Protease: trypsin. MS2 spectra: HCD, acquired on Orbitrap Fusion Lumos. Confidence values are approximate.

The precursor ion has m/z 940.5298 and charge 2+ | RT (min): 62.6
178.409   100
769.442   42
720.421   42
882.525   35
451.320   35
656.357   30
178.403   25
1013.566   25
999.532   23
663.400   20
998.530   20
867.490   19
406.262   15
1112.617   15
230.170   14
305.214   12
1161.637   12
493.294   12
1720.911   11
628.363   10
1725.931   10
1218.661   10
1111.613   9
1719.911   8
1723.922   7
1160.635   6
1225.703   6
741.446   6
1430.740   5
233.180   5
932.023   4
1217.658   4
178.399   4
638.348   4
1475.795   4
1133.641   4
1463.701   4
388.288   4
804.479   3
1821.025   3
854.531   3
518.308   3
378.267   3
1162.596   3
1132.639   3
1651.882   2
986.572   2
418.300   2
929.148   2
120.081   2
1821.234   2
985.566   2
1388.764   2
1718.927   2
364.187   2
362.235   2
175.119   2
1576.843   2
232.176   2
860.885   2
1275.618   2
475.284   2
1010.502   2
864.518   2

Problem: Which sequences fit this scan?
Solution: [+304.2071]-TSYIIMFGPDK[+304.2071] (99%)

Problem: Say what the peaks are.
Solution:
ion	m/z
b4	769.44
y4	720.42
b5	882.53
y1	451.32
b3	656.36
b6	1013.57
y6 M+1	999.53
y3	663.40
y6	998.53
y5	867.49
b1	406.26
cleaved tag	305.21
b2	493.29
a3	628.36
y7	1111.61
b7	1160.64
a4	741.45
precursor-17^2	932.02
b8	1217.66
b3-18	638.35
a5	854.53
a1	378.27
a7	1132.64
a6 M+1	986.57
immonium F	120.08
a6	985.57
internal-SYI	364.19
b2-18	475.28
b5-18	864.52